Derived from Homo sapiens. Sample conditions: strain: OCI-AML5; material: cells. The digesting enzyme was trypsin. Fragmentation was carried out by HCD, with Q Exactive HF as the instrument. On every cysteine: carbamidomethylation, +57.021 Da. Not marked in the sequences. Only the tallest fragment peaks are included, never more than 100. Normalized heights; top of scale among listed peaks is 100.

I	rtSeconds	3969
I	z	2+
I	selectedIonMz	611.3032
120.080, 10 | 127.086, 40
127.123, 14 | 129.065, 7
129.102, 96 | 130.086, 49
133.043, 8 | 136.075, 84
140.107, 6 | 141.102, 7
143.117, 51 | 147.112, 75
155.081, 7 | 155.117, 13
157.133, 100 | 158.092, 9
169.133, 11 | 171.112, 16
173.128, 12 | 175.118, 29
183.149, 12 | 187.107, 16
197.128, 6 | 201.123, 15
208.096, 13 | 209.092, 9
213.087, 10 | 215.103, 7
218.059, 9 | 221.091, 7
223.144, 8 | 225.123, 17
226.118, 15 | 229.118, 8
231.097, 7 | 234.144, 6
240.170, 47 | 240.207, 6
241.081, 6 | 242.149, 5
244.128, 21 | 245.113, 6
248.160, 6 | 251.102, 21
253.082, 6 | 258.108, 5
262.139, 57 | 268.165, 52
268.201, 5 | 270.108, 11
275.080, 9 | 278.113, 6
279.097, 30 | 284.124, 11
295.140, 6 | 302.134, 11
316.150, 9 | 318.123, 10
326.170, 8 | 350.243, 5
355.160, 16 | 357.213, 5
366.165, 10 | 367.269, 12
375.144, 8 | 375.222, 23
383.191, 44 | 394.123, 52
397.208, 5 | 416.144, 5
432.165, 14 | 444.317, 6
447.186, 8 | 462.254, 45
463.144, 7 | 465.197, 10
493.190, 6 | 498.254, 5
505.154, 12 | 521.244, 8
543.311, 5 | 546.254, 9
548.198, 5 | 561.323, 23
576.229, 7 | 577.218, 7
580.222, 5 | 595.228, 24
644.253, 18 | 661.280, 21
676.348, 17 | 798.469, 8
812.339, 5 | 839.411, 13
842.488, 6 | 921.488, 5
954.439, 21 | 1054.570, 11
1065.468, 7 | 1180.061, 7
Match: [+26.0157]-IQDYDVSLDK
Reliability: 90%
Theoretical neutral mass: 1220.5925 Da
Share of listed intensity explained: 50%
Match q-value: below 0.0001
Source protein: Ubiquitin carboxyl-terminal hydrolase 7 (USP7, Q93009)
Protein positions: 746-755
Taxon: Homo sapiens
Order not fixed by the main ion series: none
Ions assigned: 129.10 y(1)-H2O, 136.08 imm. Y, 147.11 y(1), 262.14 y(2), 394.12 int. DYD, 268.17 b(2), 130.09 y(1)-NH3, 240.17 a(2), 462.25 y(4), 383.19 b(3), 375.22 y(3), 561.32 y(5), 954.44 y(8), 244.13 y(2)-H2O, 661.28 b(5), 644.25 b(5)-NH3, 676.35 y(6), 839.41 y(7), 302.13 int. DVS, 284.12 int. DVS-H2O, 465.20 int. YDVS, 366.17 b(3)-NH3, 316.15 int. SLD, 546.25 b(4), 1065.47 y(9)-NH3, 493.19 int. DYDV, 140.11 b(1), 245.11 y(2)-NH3, 543.31 y(5)-H2O, 357.21 y(3)-H2O